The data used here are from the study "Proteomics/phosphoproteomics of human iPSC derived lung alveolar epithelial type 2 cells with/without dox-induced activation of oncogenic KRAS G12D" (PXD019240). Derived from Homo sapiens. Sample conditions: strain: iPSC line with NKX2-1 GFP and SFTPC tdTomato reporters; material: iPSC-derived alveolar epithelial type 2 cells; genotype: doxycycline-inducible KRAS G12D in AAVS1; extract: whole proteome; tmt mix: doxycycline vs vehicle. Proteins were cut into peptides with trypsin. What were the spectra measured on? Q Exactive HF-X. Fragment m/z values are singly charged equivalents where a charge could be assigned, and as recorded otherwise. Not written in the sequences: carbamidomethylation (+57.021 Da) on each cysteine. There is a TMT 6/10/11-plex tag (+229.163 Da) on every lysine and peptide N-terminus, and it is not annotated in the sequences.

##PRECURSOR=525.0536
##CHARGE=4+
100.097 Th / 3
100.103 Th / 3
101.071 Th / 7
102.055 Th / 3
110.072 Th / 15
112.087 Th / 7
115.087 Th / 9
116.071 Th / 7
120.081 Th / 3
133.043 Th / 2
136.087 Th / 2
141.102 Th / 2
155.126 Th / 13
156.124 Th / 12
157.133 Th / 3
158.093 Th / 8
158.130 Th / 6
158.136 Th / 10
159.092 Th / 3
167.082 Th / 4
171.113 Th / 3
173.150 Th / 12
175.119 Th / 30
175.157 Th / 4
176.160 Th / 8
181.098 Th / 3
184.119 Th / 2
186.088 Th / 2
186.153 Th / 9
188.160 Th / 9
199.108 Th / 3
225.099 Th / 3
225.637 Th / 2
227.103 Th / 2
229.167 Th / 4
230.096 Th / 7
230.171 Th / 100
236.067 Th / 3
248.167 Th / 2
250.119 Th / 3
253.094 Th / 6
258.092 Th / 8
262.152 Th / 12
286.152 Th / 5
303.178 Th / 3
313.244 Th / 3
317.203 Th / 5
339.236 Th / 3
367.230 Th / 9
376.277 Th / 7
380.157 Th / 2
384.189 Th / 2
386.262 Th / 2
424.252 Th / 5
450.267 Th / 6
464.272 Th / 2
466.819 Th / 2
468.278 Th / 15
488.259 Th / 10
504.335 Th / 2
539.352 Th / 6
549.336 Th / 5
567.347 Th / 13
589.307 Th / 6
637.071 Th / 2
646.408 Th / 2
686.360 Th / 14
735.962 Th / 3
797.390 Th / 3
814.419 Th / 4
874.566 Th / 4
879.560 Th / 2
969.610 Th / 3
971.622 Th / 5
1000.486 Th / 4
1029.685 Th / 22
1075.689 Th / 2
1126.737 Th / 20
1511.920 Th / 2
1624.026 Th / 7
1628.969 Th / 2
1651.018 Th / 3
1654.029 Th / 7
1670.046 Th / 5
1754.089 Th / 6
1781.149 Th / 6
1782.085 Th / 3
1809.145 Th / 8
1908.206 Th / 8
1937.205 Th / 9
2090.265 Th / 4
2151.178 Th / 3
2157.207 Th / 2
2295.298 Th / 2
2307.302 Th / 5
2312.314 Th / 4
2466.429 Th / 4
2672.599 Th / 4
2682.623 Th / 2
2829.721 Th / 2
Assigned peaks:
- whole tag, 230.171
- y5, 1029.685
- y6, 1126.737
- b2, 468.278
- imm H, 110.072
- b3, 567.347
- b1, 367.230
- y1, 376.277
- imm Q, 101.071
- a3, 539.352
- b2-H2O, 450.267
- b3-H2O, 549.336
- a1, 339.236
- imm C(cam), 133.043
- y2, 504.335
- b1^2, 184.119
- y4^2, 466.819
- b2-H2O^2, 225.637
Call: HTVPCM(ox)PPAKQK 0.99
Modified residues: oxidation on M6; Molecular formula: C84[13C]12H160N21[15N]3O23S2; Intensity explained: 36%; Cleavages seen: 8 of 11; Source protein: Targeting protein for Xklp2 (TPX2, Q9ULW0); Location: 194-205